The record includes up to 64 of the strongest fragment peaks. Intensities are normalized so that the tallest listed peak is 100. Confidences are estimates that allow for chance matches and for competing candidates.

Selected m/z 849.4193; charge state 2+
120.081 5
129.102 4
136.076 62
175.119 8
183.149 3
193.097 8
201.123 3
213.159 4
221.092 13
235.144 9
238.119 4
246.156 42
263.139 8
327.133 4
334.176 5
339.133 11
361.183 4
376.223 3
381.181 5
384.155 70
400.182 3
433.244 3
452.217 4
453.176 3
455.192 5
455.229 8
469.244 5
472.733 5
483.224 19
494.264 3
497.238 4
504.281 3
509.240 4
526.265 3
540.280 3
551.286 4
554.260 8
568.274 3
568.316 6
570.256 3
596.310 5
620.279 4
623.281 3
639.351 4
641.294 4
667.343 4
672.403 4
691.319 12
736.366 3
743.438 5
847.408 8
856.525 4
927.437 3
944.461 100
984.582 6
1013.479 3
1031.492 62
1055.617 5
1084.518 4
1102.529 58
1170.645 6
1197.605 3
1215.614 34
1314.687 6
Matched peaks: 136.076 -> imm Y, 175.119 -> y1, 193.097 -> a2, 213.159 -> internal VL, 221.092 -> b2, 235.144 -> internal YV-CO, 246.156 -> y2, 263.139 -> internal YV, 327.133 -> internal YY, 361.183 -> y3, 376.223 -> internal YVL, 384.155 -> b3, 455.229 -> a4, 472.733 -> y9++, 483.224 -> b4, 568.316 -> a5, 596.310 -> b5, 620.279 -> y5, 639.351 -> a6, 667.343 -> b6, 691.319 -> y6, 736.366 -> b7-H2O, 847.408 -> y8, 927.437 -> y9-NH3, 944.461 -> y9, 1013.479 -> y10-H2O, 1031.492 -> y10, 1084.518 -> y11-H2O, 1102.529 -> y11, 1197.605 -> y12-H2O, 1215.614 -> y12, 1314.687 -> y13
Hits:
1. GYYVLASPGVAQMDAR: 99%
PTMs: none | Calculated mass: 1696.8243 Da | Mass error: -0.1 ppm | Intensity explained: 81% | Backbone bonds with an ion: 12 of 15 | Order not fixed by the main ion series: G1-Y2, G9-V10, Q12-M13

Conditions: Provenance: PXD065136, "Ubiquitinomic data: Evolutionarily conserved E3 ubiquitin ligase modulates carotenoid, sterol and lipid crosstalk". Taxonomy: Phaffia rhodozyma. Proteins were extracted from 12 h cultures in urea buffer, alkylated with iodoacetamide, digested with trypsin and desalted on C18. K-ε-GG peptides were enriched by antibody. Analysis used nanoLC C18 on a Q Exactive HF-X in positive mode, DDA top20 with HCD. Recorded for this sample: strain: CBS 6938; material: cells; time: 12 h culture; extract: K-ε-GG ubiquitin remnant peptide enrichment. Protease used: trypsin. MS/MS on Q Exactive HF-X, fragmentation by HCD.